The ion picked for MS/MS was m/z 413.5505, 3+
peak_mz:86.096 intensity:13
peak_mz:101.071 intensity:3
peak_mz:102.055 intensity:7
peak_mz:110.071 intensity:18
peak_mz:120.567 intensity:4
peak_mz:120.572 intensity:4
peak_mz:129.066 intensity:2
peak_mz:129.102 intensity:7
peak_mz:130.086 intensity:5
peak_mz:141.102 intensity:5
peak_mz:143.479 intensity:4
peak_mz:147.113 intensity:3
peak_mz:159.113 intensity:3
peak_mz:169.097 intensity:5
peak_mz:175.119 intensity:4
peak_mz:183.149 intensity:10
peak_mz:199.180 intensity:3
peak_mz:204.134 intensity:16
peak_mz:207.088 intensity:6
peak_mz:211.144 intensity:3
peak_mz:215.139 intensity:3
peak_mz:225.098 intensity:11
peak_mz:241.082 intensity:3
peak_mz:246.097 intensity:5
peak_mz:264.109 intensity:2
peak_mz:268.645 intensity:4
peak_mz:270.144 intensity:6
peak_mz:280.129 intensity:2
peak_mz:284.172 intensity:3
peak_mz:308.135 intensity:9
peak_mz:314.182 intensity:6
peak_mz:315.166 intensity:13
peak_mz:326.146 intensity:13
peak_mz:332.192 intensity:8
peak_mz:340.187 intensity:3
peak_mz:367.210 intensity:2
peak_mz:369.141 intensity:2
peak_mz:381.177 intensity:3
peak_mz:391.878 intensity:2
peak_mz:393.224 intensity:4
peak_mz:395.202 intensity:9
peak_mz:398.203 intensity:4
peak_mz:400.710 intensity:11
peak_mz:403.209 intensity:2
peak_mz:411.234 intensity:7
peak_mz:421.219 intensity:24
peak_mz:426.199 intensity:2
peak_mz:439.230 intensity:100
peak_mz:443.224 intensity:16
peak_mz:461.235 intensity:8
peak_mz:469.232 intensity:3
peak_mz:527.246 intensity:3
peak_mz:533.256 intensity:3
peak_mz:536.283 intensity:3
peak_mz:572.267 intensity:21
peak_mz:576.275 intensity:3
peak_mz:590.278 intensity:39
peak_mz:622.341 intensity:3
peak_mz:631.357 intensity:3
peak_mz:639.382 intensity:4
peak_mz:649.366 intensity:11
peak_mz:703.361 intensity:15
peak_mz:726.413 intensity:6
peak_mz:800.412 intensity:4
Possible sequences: {"HSTLPLEEQK[+57.0215]": 0.25}
Peak labels:
y1 204.134
y2 332.192
y3 461.235
y4 590.278
y5 703.361
y6 800.412
y6^2 400.710
b2 225.098
b3 326.146
b4 439.230
b5 536.283
b5^2 268.645
b6 649.366
y2-H2O 314.182
y2-NH3 315.166
y3-H2O 443.224
y4-H2O 572.267
b2-H2O 207.088
b3-H2O 308.135
b4-H2O 421.219
b6-H2O 631.357
a4 411.234
int. LP-CO 183.149
int. LP 211.144
int. TL 215.139
int. PLE 340.187
int. PLEE 469.232
Imm-L/I 86.096
Imm-Q 101.071
Imm-E 102.055
Imm-H 110.071

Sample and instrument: The analysed material came from Caenorhabditis elegans. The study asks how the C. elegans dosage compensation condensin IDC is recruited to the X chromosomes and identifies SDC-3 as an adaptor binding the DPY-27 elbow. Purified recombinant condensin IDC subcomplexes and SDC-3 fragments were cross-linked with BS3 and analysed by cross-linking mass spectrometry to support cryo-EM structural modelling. Sample details: treatment: BS3 cross-linking; dose: 0.5 mM BS3; extract: in-gel trypsin digest of cross-linked bands. Digested with trypsin. Tandem mass spectra were obtained on Orbitrap Ascend.